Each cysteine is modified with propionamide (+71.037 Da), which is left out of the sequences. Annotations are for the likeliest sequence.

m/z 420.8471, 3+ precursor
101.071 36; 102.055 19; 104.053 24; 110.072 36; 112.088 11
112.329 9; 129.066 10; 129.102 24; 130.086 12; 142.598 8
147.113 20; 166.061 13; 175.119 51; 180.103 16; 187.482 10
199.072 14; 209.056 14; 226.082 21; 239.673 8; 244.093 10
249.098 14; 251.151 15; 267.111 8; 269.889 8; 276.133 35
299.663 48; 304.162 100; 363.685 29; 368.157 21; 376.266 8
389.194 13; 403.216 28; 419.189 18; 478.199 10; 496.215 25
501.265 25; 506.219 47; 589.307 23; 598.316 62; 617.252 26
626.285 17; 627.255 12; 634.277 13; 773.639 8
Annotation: Imm-Q at 101.071, Imm-E at 102.055, Imm-M at 104.053, Imm-H at 110.072, Imm-R-NH3 at 112.088, y1 at 175.119, y2 at 304.162, b3 at 368.157, y3 at 419.189, b4-H2O at 478.199, b4 at 496.215, y4 at 506.219, y5-NH3 at 617.252, b5 at 627.255, y5 at 634.277
Call: TEHQMQSDER, secure
Modifications: none | Elemental formula: C48H77N17O21S | Theoretical neutral mass: 1259.5201 Da | Backbone bonds with an ion: 7 of 9 | From protein: Cordon-bleu WH2 repeat protein like 1 (COBLL1, A0A3Q1NNE9) | Observed mass: 1259.519 Da

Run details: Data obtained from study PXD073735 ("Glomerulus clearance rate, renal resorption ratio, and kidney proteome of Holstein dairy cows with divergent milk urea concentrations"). Species: Bos taurus. Conditions of this sample: strain: German Holstein; material: kidney cortex and medulla; medium: total mixed ration, 15% crude protein. Peptides were generated by digestion with trypsin. Measurements were performed with Q Exactive HF as the instrument.